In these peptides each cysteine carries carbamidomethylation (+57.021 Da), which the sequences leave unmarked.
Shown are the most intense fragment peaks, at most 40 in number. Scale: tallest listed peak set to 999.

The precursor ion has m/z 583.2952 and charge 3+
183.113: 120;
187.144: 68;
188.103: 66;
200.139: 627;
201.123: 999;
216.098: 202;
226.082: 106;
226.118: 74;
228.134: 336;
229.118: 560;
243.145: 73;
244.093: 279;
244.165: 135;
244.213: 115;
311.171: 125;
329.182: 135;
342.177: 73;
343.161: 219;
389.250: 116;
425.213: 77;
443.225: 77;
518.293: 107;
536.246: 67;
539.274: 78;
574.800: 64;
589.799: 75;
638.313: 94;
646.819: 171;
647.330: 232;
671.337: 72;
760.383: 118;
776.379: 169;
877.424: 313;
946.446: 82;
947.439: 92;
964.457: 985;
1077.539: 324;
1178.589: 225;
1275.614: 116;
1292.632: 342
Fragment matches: 201.123 is a_2 | 964.457 is y_8 | 200.139 is NI-CO internal | 229.118 is b_2 | 1292.632 is y_11 | 228.134 is NI internal | 1077.539 is y_9 | 877.424 is y_7 | 244.093 is EN internal | 647.330 is y_5 | 1178.589 is y_10 | 343.161 is b_3 | 216.098 is NT internal | 646.819 is y_11 2+ | 776.379 is y_6 | 329.182 is INT internal | 311.171 is INT-H2O internal | 760.383 is y_13 2+ | 389.250 is y_3 | 1275.614 is y_11-NH3 | 518.293 is y_4 | 226.082 is EN-H2O internal | 638.313 is y_11-NH3 2+ | 947.439 is y_8-NH3 | 946.446 is y_8-H2O | 539.274 is y_9 2+ | 443.225 is NINT internal | 589.799 is y_10 2+ | 342.177 is NIN internal | 243.145 is NK internal | 671.337 is b_6 | 188.103 is NT-CO internal
Peptide: VENINTLSTEEENKK 99%
Modified residues: none
Molecular formula: C72H122N20O30
Measured neutral mass: 1746.864 Da
Order not fixed by the main ion series: V1-E2, N13-K15

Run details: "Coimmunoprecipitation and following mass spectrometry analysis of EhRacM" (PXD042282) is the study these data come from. Sample: Entamoeba histolytica HM-1:IMSS. Conditions of this sample: strain: HM-1:IMSS; material: trophozoites; genotype: HA-EhRacM overexpression; treatment: DSP crosslinking; medium: BIS medium; extract: anti-HA co-immunoprecipitation eluate. Digestion was done with trypsin. Spectrometer: Orbitrap Fusion Lumos.